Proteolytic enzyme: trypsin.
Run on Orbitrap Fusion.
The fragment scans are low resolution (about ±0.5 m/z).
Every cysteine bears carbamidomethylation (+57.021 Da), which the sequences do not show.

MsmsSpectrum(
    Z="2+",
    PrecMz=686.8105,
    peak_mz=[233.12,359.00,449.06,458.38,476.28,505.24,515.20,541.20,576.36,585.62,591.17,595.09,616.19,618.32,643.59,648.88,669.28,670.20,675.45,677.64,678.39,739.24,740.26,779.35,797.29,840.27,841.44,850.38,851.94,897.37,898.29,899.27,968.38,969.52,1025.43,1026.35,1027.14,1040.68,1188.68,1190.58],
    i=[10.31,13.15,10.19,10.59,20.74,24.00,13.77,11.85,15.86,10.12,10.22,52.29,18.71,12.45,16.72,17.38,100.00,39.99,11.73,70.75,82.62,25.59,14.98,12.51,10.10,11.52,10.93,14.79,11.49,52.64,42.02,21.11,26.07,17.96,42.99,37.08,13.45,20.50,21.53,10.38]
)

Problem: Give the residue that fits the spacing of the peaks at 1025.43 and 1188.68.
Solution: The step is 163.25; tyrosine (Y) has residue mass 163.06 and matches it.

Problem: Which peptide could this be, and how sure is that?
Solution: SPYGAGTYAGDGTR (99%)

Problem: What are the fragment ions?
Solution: 505.24 y5; 576.36 y6; 739.24 y7; 840.27 y8; 897.37 y9; 968.38 y10; 1025.43 y11; 1188.68 y12; 595.09 y12^2+; 643.59 y13^2+; 476.28 b5; 797.29 b8; 1040.68 b11; 458.38 b5-H2O; 515.20 b6-H2O; 616.19 b7-H2O; 779.35 b8-H2O; 850.38 b9-H2O; 677.64 p-H2O^2+; 740.26 y7 isotope; 969.52 y10 isotope

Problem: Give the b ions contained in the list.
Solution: b5, b8 and b11.

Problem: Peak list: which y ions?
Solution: y5, y6, y7, y8, y9, y10, y11, y12 and y13.

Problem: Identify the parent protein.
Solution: NAD(P)H dehydrogenase (quinone) (KP509_35G040600, A0A8T2QGB4), residues 162 to 175.

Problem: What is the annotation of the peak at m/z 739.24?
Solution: The peak at m/z 739.24 is y7: the last 7 residues (YAGDGTR), charge 1+.